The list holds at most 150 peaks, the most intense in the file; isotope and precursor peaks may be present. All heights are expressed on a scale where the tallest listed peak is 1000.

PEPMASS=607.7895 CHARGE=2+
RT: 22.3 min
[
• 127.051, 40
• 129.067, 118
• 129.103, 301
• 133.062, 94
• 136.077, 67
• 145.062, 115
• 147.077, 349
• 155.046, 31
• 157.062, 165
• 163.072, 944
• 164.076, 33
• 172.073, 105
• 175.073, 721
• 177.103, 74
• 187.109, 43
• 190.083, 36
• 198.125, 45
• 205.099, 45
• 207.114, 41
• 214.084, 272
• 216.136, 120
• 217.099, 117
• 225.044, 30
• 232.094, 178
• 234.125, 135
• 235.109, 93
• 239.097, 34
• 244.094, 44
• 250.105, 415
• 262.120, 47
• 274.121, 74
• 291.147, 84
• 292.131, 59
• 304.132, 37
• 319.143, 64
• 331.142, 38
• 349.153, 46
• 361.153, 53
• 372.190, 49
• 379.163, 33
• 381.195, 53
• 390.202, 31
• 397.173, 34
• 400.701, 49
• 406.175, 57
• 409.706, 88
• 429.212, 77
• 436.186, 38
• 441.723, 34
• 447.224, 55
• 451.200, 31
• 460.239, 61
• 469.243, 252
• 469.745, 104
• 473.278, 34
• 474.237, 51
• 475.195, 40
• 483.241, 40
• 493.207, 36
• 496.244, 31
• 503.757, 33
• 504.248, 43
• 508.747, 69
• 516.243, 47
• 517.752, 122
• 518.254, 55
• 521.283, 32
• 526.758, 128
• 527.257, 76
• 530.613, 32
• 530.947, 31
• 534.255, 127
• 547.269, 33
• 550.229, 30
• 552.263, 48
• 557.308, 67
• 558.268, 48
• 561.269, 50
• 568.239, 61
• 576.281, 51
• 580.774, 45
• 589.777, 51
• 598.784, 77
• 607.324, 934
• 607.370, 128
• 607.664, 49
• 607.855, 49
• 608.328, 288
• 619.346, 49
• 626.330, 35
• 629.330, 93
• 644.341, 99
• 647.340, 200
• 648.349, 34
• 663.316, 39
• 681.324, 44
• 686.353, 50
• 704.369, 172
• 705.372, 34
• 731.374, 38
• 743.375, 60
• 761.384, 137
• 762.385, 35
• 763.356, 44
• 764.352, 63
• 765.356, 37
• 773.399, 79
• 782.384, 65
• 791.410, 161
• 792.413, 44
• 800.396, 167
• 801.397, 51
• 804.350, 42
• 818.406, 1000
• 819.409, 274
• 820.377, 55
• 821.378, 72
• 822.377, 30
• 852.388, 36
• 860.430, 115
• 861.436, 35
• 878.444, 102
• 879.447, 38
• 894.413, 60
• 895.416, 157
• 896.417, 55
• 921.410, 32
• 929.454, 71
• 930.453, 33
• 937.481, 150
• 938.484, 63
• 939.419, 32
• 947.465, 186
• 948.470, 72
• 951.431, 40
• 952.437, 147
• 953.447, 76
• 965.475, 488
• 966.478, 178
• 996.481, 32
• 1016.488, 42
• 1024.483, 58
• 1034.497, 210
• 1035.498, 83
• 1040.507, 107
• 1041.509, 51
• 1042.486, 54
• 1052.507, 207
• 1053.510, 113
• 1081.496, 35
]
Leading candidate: SSSKGSLGGGFSSG (confidence 99%)
Mods: none
Elemental formula: C49H79N15O21
Cleavages seen: 10 of 13
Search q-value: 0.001
Species: Homo sapiens
Measured neutral mass: 1213.564 Da
Peak labels:
ion	m/z
y2-H2O	145.06
a2	147.08
b2-H2O	157.06
y2	163.07
y2 13C	164.08
GGG internal	172.07
b2	175.07
GF-CO internal	177.10
SK-H2O internal	198.13
GF internal	205.10
FS-CO internal	207.11
SK internal	216.14
FS-H2O internal	217.10
y3-H2O	232.09
FS internal	235.11
b3-H2O	244.09
y3	250.11
GGF internal	262.12
GFS-H2O internal	274.12
GFS internal	292.13
GGGF internal	319.14
GGFS internal	349.15
b4-H2O	372.19
y4-H2O	379.16
b9^2+	381.20
b4	390.20
y4	397.17
b10-H2O^2+	400.70
b10^2+	409.71
b5-H2O	429.21
y5-H2O	436.19
b5	447.22
b11-H2O^2+	474.24
b11^2+	483.24
y6-H2O	493.21
b6-H2O	516.24
b12-H2O^2+	517.75
b12-H2O^2+ 13C	518.25
b12^2+	526.76
b12^2+ 13C	527.26
b6	534.26
y7-H2O	550.23
b13-H2O^2+	561.27
y7	568.24
parent-H2O^2+	598.78
a7	619.35
b7-H2O	629.33
b7	647.34
b7 13C	648.35
y8-H2O	663.32
y8	681.32
b8-H2O	686.35
b8	704.37
b8 13C	705.37
b9-H2O	743.38
b9	761.38
b9 13C	762.39
b10-H2O	800.40
b10-H2O 13C	801.40
b10	818.41
b10 13C	819.41
a11	937.48
a11 13C	938.48
b11-H2O	947.47
b11-H2O 13C	948.47
b11	965.48
b11 13C	966.48
b12-H2O	1034.50
b12-H2O 13C	1035.50
y12	1040.51
y12 13C	1041.51
b12	1052.51
b12 13C	1053.51

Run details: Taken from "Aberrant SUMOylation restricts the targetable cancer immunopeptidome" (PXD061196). This sample is of Homo sapiens origin. Sample conditions: strain: Karpas-1106P; material: cells (cell line); health: primary mediastinal large B-cell lymphoma; extract: HLA class-I bound peptides (W6/32 immunopurification). Proteolytic digestion was not part of the sample preparation. Spectra from Q Exactive, fragmentation method HCD.